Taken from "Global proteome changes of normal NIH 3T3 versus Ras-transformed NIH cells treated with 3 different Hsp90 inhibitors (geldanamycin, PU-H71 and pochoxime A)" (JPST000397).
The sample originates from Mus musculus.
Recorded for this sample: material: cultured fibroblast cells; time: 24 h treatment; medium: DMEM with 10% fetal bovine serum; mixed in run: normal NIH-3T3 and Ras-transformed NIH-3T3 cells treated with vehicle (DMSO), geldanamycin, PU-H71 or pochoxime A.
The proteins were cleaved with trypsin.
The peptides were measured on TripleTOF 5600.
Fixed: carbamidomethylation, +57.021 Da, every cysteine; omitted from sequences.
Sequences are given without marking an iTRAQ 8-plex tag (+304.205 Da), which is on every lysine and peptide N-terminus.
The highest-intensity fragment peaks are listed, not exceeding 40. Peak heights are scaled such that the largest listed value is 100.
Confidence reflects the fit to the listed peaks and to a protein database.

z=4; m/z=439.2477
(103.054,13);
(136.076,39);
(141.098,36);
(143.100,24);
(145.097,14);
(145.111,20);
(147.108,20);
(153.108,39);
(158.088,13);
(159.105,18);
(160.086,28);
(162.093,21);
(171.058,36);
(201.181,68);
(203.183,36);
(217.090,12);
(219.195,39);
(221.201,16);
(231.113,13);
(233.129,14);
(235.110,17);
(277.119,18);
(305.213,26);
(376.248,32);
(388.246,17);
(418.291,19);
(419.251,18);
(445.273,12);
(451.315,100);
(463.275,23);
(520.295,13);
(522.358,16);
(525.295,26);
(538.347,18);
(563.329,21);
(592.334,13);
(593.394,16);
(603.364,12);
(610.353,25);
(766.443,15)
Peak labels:
y1	451.315
y2	522.358
y3	593.394
b3	610.353
b2-H2O	445.273
cleaved tag	305.213
First choice: TGFFEFQAAK
Estimated confidence: 0.99
Monoisotopic mass: 1752.9660 Da; Precursor mass error: -2.5 ppm; Bonds covered: 4 of 9; Protein: Leucine--tRNA ligase, cytoplasmic (Lars1, Q8BMJ2); Protein positions: 825-834; Observed mass: 1752.962 Da; Order not shown by the fragments: T1-F3, F4-Q7